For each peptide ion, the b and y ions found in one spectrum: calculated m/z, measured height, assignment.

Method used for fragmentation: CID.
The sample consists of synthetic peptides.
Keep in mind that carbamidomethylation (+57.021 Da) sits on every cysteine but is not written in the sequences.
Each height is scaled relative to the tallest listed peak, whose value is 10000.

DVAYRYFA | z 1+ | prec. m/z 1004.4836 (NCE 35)
605.304 / 1000 b5;
719.351 / 200 y5;
768.367 / 300 b6;
790.388 / 300 y6;
889.457 / 10000 y7;
915.436 / 500 b7

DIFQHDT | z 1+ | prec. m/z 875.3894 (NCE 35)
372.151 / 3401 y3;
376.187 / 300 b3;
500.210 / 600 y4;
504.245 / 400 b4;
641.304 / 4800 b5;
647.278 / 2800 y5;
756.331 / 10000 b6;
760.362 / 1600 y6

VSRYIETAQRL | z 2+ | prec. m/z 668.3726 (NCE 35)
343.209 / 1666 b3;
416.262 / 1111 y3;
487.299 / 1666 y4;
506.272 / 1111 b4;
575.322 / 2222 y9++;
588.346 / 10000 y5;
602.825 / 6665 b10++;
619.356 / 2778 b5;
717.389 / 3889 y6;
748.399 / 7778 b6;
830.473 / 2778 y7;
849.446 / 1666 b7;
920.484 / 2222 b8;
993.536 / 4443 y8;
1048.542 / 1666 b9

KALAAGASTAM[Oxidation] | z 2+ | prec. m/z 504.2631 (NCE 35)
166.053 / 2700 y1;
200.139 / 300 b2;
228.152 / 100 b5++;
237.090 / 1200 y2;
256.663 / 200 b6++;
313.223 / 800 b3;
338.138 / 1100 y3;
384.261 / 3601 b4;
386.222 / 100 b9++;
421.740 / 300 b10++;
425.170 / 4700 y4;
455.298 / 6099 b5;
496.207 / 3301 y5;
512.319 / 400 b6;
553.229 / 6699 y6;
583.356 / 5698 b7;
624.266 / 5000 y7;
670.388 / 1500 b8;
695.303 / 1700 y8;
771.436 / 2600 b9;
808.387 / 900 y9;
842.473 / 10000 b10;
879.424 / 100 y10

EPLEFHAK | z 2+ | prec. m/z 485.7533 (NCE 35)
147.113 / 300 y1;
218.150 / 2100 y2;
227.103 / 600 b2;
340.187 / 200 b3;
355.209 / 2900 y3;
372.706 / 4600 y6++;
412.701 / 200 b7++;
421.232 / 3601 y7++;
469.229 / 1801 b4;
502.277 / 10000 y4;
616.298 / 200 b5;
631.320 / 2600 y5;
744.404 / 1600 y6;
753.357 / 200 b6;
824.394 / 1400 b7;
841.457 / 400 y7

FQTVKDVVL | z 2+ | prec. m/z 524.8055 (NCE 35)
231.170 / 1494 y2;
276.134 / 4138 b2;
360.190 / 230 b6++;
377.182 / 690 b3;
409.724 / 2069 b7++;
445.266 / 6782 y4;
451.271 / 1840 y8++;
459.258 / 10000 b8++;
476.250 / 1035 b4;
573.361 / 804 y5;
604.345 / 460 b5;
672.429 / 1379 y6;
719.372 / 230 b6;
773.477 / 8159 y7;
818.441 / 5059 b7;
917.509 / 8276 b8

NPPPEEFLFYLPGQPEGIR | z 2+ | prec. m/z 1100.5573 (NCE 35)
571.320 / 700 y5;
756.400 / 200 y7;
811.362 / 200 b7;
853.453 / 3999 y8;
924.446 / 300 b8;
946.483 / 100 y16++;
966.537 / 1300 y9;
995.009 / 10000 y17++;
1043.536 / 4399 y18++;
1071.515 / 800 b9;
1129.600 / 1100 y10;
1234.578 / 500 b10;
1276.668 / 700 y11;
1347.662 / 1300 b11;
1389.753 / 300 y12;
1536.821 / 300 y13;
1629.795 / 200 b14;
1891.959 / 200 y16;
1989.012 / 300 y17

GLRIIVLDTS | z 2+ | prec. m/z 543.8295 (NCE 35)
207.098 / 800 y2;
322.124 / 1400 y3;
327.214 / 300 b3;
383.271 / 200 b7++;
435.209 / 2600 y4;
440.298 / 700 b4;
458.777 / 200 y8++;
491.308 / 10000 b9++;
515.319 / 300 y9++;
534.277 / 6401 y5;
553.382 / 2300 b5;
647.361 / 200 y6;
652.450 / 4399 b6;
760.445 / 300 y7;
765.535 / 5498 b7;
880.561 / 2600 b8;
981.609 / 200 b9

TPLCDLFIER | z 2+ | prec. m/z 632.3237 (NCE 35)
199.108 / 300 b2;
304.162 / 900 y2;
312.192 / 1000 b3;
417.246 / 1500 y3;
472.222 / 700 b4;
476.731 / 300 y7++;
533.273 / 2800 y8++;
564.314 / 2600 y4;
581.800 / 10000 y9++;
587.249 / 1200 b5;
677.398 / 2300 y5;
700.333 / 600 b6;
792.425 / 5098 y6;
847.402 / 500 b7;
952.456 / 6602 y7;
960.486 / 400 b8;
1065.540 / 3201 y8;
1089.529 / 400 b9;
1162.593 / 200 y9

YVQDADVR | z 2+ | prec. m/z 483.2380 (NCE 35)
175.119 / 300 y1;
263.139 / 3101 b2;
274.187 / 3301 y2;
352.172 / 2000 y6++;
389.214 / 600 y3;
391.198 / 1400 b3;
401.706 / 300 y7++;
460.251 / 700 y4;
506.225 / 400 b4;
575.278 / 3101 y5;
577.262 / 300 b5;
692.289 / 2100 b6;
703.337 / 10000 y6;
791.357 / 100 b7;
802.405 / 200 y7

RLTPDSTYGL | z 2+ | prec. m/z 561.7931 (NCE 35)
189.123 / 3333 y2;
270.192 / 513 b2;
352.187 / 3206 y3;
371.240 / 5259 b3;
453.234 / 1282 y4;
467.735 / 2179 b8++;
496.246 / 9229 b9++;
540.266 / 1538 y5;
583.320 / 513 b5;
670.352 / 1025 b6;
752.346 / 4614 y7;
771.400 / 5386 b7;
853.394 / 513 y8;
934.463 / 10000 b8;
991.484 / 3975 b9

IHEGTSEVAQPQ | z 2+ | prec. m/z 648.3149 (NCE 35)
244.129 / 4299 y2;
372.188 / 300 y3;
443.225 / 200 y4;
542.293 / 200 y5;
575.280 / 700 b11++;
625.294 / 200 b6;
754.337 / 300 b7;
853.405 / 800 b8;
924.442 / 1200 b9;
1052.501 / 10000 b10

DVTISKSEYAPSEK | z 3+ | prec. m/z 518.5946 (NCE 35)
215.103 / 700 b2;
316.150 / 200 b3;
347.674 / 200 y6++;
412.195 / 100 y7++;
429.234 / 100 b4;
430.722 / 200 b8++;
455.711 / 100 y8++;
460.240 / 400 y4;
531.277 / 200 y5;
547.772 / 100 b10++;
563.275 / 1100 y10++;
619.817 / 700 y11++;
670.341 / 10000 y12++;
694.341 / 300 y6